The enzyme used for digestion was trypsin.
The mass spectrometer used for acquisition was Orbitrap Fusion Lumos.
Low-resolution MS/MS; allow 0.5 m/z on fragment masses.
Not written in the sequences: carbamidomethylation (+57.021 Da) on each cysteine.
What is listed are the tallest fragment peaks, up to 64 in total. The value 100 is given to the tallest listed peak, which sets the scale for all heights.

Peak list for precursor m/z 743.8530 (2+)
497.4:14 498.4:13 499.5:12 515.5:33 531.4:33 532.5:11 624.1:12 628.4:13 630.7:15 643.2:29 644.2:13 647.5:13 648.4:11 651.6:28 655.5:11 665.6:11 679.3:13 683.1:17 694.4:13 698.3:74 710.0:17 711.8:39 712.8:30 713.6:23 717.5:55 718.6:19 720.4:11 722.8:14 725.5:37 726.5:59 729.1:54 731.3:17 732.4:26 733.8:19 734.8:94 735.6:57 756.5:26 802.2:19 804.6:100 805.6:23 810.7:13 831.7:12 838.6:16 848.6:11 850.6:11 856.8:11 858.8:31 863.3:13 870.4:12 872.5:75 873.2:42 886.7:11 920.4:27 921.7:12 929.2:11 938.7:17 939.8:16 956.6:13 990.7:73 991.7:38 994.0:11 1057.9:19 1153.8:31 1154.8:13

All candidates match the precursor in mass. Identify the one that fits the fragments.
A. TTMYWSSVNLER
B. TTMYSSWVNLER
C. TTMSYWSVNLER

A, sequence TTMYWSSVNLER.

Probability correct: 99%
Marked peaks:
| m/z | ion |
|---|---|
| 531.4 | y4 |
| 717.5 | y6 |
| 804.6 | y7 |
| 990.7 | y8 |
| 1153.8 | y9 |
| 643.2 | y10^2 |
| 497.4 | b4 |
| 655.5 | a5 |
| 734.8 | prec-18^2 |
| 532.5 | y4 isotope |
| 718.6 | y6 isotope |
| 805.6 | y7 isotope |
| 991.7 | y8 isotope |
| 1154.8 | y9 isotope |